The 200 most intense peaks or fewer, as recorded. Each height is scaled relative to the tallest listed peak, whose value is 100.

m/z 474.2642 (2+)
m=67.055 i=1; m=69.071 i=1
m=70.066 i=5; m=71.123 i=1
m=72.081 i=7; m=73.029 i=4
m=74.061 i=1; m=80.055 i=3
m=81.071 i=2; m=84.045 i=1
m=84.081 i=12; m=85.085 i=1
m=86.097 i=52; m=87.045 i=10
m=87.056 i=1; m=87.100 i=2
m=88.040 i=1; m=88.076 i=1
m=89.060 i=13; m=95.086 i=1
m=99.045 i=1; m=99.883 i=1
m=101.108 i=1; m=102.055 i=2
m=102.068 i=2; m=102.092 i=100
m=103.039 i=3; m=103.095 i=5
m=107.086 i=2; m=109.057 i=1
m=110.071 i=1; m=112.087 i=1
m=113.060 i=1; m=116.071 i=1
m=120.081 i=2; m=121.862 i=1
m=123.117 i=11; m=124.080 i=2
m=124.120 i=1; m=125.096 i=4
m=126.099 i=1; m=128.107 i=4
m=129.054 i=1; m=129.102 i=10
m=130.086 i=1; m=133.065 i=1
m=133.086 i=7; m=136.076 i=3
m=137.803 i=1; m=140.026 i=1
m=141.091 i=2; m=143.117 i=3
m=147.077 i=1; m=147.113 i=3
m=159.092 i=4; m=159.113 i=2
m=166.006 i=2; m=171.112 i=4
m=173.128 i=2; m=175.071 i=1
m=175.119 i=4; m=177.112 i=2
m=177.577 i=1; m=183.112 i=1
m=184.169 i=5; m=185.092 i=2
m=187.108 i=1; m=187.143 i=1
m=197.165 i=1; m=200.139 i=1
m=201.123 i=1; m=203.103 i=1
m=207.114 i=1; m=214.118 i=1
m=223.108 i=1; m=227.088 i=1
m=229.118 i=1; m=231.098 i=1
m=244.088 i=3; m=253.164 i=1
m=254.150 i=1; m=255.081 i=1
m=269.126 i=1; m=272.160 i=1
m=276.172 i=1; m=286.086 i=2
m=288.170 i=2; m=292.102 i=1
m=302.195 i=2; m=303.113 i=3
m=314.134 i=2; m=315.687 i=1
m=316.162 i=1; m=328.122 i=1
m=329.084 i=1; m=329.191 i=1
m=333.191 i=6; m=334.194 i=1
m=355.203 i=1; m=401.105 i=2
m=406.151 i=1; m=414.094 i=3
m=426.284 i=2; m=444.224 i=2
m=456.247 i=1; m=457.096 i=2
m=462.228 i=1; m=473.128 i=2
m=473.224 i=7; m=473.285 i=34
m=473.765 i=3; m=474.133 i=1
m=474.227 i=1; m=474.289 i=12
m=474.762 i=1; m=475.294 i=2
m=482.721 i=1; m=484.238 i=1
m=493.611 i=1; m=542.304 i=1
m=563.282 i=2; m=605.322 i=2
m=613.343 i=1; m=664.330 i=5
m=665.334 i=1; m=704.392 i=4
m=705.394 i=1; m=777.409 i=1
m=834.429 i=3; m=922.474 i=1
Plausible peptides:
- LGITTEWK (confidence 0.99)
Precursor error: +1.5 ppm | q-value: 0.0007 | Source protein: Small ribosomal subunit protein uS3 (rpsC, A0QSD7) | Protein positions: 12-19 | Residues the ladder does not order: none
Peaks accounted for:
86.097	imm L/I
84.081	imm K-17
129.102	y1-18
333.191	y2
664.330	y5
159.092	imm W
171.112	b2
143.117	a2
834.429	y7
147.113	y1
87.100	imm L/I+i
563.282	y4
444.224	y3-18
102.055	imm E
272.160	int. GIT
74.061	imm T
84.045	imm E-18
665.334	y5+i
316.162	y2-17
334.194	y2+i
130.086	y1-17
462.228	y3
254.150	int. GIT-18
777.409	y6
101.108	imm K
85.085	imm K-17+i

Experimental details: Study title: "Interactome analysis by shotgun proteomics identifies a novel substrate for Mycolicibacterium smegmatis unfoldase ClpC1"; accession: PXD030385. The sample originates from Mycolicibacterium smegmatis MC2 155. Sample conditions: strain: MC2155; treatment: anti-FLAG co-immunoprecipitation. The protease used was trypsin. Instrument: Q Exactive.